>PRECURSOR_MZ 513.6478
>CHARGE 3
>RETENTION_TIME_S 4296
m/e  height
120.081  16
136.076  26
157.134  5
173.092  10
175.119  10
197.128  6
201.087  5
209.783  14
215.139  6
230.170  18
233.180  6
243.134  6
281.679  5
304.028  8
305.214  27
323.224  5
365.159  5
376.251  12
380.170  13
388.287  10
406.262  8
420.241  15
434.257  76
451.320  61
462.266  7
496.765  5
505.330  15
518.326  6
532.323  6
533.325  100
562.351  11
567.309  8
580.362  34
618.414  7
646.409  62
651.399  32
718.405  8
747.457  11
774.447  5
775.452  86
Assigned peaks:
ion	m/z
y1	451.320
y2	580.362
y3	651.399
b1	434.257
b2	533.325
b3	646.409
b4	775.452
y2-H2O	562.351
y2-H2O^2+	281.679
y4-NH3	747.457
a1	406.262
a2	505.330
a3	618.414
int. AE-CO	173.092
int. AE	201.087
int. IE-CO	215.139
int. IE	243.134
whole tag	305.214
Peptide call: (+304.21)-EVIEIAEK(+304.21)
Probability: 99%
Modifications: a TMTpro tag on the N-terminus and a TMTpro tag on K8 | Molecular formula: C57[13C]14H121N11[15N]4O21 | Calculated mass: 1537.9213 Da | Mass error: +0.2 ppm | Share of listed intensity explained: 73% | Bond coverage: 7 of 7 | Source protein: Phytanoyl-CoA dioxygenase, peroxisomal (Phyh, P57093) | Position in protein: 303-310 | Residues the ladder does not order: none

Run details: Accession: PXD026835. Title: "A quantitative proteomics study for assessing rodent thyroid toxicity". Sample: Rattus norvegicus. Sample conditions: strain: Wistar (RjHan:WI), male; material: liver; fraction: 2. The digesting enzyme was trypsin. Mass spectrometer Q Exactive HF, fragmentation HCD.